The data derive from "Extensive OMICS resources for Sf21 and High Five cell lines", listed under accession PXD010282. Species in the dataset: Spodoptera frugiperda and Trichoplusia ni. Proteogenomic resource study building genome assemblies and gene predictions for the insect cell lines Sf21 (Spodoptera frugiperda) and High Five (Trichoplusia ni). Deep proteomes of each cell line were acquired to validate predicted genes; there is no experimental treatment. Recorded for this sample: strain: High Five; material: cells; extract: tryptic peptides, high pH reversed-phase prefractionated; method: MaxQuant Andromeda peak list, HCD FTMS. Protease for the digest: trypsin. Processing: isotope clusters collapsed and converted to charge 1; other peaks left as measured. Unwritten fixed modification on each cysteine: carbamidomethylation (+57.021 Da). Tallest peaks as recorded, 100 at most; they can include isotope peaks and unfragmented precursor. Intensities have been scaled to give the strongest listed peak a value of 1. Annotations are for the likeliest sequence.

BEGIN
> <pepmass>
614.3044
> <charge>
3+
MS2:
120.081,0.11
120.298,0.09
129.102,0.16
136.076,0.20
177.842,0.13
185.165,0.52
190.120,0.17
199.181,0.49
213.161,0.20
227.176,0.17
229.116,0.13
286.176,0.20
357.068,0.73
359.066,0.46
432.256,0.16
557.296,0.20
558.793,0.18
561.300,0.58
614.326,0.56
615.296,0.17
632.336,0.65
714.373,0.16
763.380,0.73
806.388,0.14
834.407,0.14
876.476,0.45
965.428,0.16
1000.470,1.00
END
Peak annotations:
mz,ion
432.26,y4
561.30,y5 +E
632.34,y6 +A
763.38,y7 +M
876.48,y8 +L
213.16,b2 +VI
834.41,b9
965.43,b10 +M
185.17,a2
136.08,Imm-Y
ID: VIYGGGASEMLMAEAVSR (fairly high)
Formula: C78H129N21O26S2 | Calculated monoisotopic mass: 1839.8859 Da | Precursor mass error: +3.0 ppm | Cleavages seen: 7 of 17 | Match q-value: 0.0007 | Protein match: T-complex protein 1 subunit beta (LOC113508363, A0A7E5X1U5) | Order not fixed by the main ion series: V1-I2, Y3-E9, A15-R18